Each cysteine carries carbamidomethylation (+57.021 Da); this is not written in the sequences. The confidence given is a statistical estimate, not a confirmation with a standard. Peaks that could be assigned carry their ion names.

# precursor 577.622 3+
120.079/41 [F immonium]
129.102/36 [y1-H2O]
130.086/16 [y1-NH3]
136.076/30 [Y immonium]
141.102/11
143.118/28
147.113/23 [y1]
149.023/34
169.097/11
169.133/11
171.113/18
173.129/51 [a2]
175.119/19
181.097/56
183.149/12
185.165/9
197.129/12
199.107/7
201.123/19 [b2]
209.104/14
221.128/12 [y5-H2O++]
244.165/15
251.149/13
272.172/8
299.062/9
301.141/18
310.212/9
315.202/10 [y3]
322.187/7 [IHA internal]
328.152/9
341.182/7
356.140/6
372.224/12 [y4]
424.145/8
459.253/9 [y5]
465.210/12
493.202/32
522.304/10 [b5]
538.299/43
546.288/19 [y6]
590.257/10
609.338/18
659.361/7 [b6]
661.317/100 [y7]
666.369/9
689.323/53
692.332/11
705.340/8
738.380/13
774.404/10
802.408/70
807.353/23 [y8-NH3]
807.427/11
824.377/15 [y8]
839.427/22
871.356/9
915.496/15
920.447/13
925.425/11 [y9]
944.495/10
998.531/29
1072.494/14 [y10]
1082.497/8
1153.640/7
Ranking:
#1 SIIHAHFTYDSSGPAK, probability 99%
Modified residues: none; Monoisotopic mass: 1729.8424 Da; Explained intensity: 38%; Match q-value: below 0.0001; From protein: LLGL domain-containing protein (A0A5K4FD99); Organism: Schistosoma mansoni; Observed mass: 1729.844 Da; Residues the ladder does not order: S1-I2, I3-A5, P14-A15

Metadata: Sample: Schistosoma mansoni. Sample conditions: material: male posterior third (back end); time: adult, 45 days after mouse infection; sex: male. The protease used was trypsin.